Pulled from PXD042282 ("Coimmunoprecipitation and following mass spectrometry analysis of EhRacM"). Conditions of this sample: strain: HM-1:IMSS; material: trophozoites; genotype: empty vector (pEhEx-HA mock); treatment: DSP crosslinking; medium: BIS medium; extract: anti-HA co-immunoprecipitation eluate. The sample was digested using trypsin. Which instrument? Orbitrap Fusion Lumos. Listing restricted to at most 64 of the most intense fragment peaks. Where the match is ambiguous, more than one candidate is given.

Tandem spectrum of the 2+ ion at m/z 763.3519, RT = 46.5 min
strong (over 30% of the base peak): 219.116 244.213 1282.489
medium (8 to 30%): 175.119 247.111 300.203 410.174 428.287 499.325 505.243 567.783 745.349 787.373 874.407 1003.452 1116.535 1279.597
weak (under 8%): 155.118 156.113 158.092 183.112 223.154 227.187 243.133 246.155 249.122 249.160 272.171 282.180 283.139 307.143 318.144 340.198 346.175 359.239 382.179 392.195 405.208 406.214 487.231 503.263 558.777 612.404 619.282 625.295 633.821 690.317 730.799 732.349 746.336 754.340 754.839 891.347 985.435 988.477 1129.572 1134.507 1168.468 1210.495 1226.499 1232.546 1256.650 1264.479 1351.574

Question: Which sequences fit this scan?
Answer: {"M(+15.99)VYLESPANPTC(+57.02)K": "99%"}

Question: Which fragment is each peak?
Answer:
307.143  y2+
505.243  y4+
619.282  y5+
690.317  y6+
787.373  y7+
874.407  y8+
1003.452  y9+
1116.535  y10+
1279.597  y11+
247.111  b2+
410.174  b3+
487.231  y4-H2O+
985.435  y9-H2O+
183.112  b2-CH4SO+
346.175  b3-CH4SO+
219.116  a2+
382.179  a3+
754.839  p-NH3++
283.139  PAN internal

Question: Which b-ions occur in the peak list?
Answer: b2 and b3.

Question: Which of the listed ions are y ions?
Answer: y2, y4, y5, y6, y7, y8, y9, y10 and y11.

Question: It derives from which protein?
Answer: Methionine gamma-lyase (EHI_142250, A0A8U0WPT3), residues 150 to 162; it is shared, with other genes numbering 2.

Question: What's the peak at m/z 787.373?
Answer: It is y7+ at m/z 787.373: the last 7 residues (PANPTCK), charge 1+.